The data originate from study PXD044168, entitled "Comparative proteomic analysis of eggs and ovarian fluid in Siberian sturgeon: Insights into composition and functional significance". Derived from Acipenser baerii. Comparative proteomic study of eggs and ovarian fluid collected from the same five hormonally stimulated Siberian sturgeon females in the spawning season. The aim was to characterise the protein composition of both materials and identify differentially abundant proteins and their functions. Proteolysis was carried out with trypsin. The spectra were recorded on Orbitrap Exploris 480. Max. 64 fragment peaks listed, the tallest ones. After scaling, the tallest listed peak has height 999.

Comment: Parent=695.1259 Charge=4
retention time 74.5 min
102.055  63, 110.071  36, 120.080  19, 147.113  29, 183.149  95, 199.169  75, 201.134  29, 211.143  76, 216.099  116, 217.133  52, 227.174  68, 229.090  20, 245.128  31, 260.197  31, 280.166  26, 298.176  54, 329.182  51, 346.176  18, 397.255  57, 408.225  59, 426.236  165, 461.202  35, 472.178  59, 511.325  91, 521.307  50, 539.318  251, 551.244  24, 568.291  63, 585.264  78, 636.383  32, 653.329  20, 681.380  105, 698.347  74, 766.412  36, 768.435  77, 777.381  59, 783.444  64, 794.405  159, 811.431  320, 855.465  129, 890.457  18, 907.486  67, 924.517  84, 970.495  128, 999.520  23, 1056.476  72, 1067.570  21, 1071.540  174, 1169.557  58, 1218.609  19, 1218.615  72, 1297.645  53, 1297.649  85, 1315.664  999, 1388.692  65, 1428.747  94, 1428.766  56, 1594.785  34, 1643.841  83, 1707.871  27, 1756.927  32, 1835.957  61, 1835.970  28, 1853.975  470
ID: LLINNNEIPLSQLPFTDSSGNIHIK, firm
Elemental formula: C124H201N33O39 | Explained intensity: 75% | Bonds covered: 15 of 24 | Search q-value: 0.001 | Residues the ladder does not order: I3-E7, S11-Q12, S19-I22
Explained peaks: 147.11 = y1 | 260.20 = y2 | 397.26 = y3 | 768.44 = y7 | 855.47 = y8 | 970.50 = y9 | 1071.54 = y10 | 1218.61 = y11 | 1315.66 = y12 | 1428.75 = y13 | 1643.84 = y15 | 1756.93 = y16 | 1853.98 = y17 | 227.17 = b2 | 811.43 = b7 | 924.52 = b8 | 1297.65 = y12-H2O | 1835.97 = y17-H2O | 794.41 = b7-NH3 | 907.49 = b8-NH3 | 183.15 = internal IP-CO | 211.14 = internal IP | 216.10 = internal SQ | 217.13 = internal PF-CO | 245.13 = internal PF | 280.17 = internal PLS-H2O | 298.18 = internal PLS | 329.18 = internal LSQ | 346.18 = internal PFT | 426.24 = internal PLSQ | 461.20 = internal PFTD | 472.18 = internal NNNE | 539.32 = internal PLSQL | 102.06 = imm. E | 110.07 = imm. H | 120.08 = imm. F